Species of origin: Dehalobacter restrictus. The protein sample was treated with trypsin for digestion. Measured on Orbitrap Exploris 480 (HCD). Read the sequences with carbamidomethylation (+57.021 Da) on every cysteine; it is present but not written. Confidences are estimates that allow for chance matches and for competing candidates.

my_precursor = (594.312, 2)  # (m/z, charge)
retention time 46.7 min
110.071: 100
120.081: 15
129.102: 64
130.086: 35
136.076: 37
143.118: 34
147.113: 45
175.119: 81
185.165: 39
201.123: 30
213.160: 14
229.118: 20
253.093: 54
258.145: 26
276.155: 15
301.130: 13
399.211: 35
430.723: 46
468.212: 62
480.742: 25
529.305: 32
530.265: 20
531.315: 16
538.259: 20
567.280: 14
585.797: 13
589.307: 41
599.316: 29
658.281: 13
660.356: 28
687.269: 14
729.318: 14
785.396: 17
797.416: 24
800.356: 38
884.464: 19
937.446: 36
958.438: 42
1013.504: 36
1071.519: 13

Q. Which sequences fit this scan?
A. VIDRDWVER
Reliability: confident, 99%

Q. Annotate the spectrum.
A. 175.119 y1; 430.723 y6^2; 958.438 y7-17; 589.307 y4; 185.165 a2; 1013.504 b8; 599.316 b5; 884.464 b7; 785.396 b6; 213.160 b2; 1071.519 y8-17; 585.797 precursor-17^2

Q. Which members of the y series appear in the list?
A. y1, y4 and y6.

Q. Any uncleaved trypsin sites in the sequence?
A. 1, located after R4.

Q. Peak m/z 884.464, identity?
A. Peak at m/z 884.464, assigned b7: the first 7 residues (VIDRDWV), charge 1+.

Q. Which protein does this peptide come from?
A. Aspartyl/glutamyl-tRNA(Asn/Gln) amidotransferase subunit B (gatB, A0A857DJY0), residues 289 to 297.